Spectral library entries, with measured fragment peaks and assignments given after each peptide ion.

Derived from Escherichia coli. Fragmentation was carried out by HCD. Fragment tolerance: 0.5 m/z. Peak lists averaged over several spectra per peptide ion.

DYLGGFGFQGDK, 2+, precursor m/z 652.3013
    {201.10, 41}
    {215.12, 56}
    {225.15, 34}
    {228.17, 43}
    {233.11, 51}
    {240.25, 43}
    {243.10, 96}
    {249.16, 391}
    {251.16, 1000} "a2+"
    {252.11, 74}
    {262.08, 56}
    {265.17, 45}
    {277.14, 205}
    {279.16, 405} "b2+"
    {280.19, 46}
    {292.12, 34}
    {293.13, 132}
    {296.14, 62}
    {301.14, 48} "y3-H2O+"
    {304.20, 43}
    {312.19, 47}
    {319.19, 142} "y3+"
    {347.24, 69}
    {353.16, 34}
    {358.17, 91}
    {376.14, 77}
    {381.26, 33}
    {392.32, 65} "b3+"
    {393.16, 36}
    {406.24, 112}
    {409.21, 37}
    {422.14, 39}
    {424.26, 38}
    {429.30, 38} "y4-H2O+"
    {430.23, 96} "y4-NH3+"
    {438.17, 49}
    {447.25, 81} "y4+"
    {448.22, 45}
    {457.41, 34}
    {465.46, 39}
    {466.32, 60}
    {474.78, 36}
    {493.23, 41}
    {506.21, 42} "b5+"
    {521.24, 99}
    {522.28, 45}
    {539.24, 115}
    {594.30, 75} "y5+"
    {633.41, 33} "y6-H2O+"
    {634.43, 79}
    {635.30, 36}
    {643.51, 57}
    {646.52, 51}
    {798.35, 117} "y7+"
    {799.40, 55} "y7+ M+1"
    {832.49, 34}
    {855.39, 221} "y8+"
    {856.41, 104} "y8+ M+1"
    {895.40, 40} "y9-NH3+"
    {912.44, 871} "y9+"
    {913.49, 347} "y9+ M+1"
    {933.56, 78}
    {1025.47, 354} "y10+"
    {1026.44, 159} "y10+ M+1"
Confidence: 99%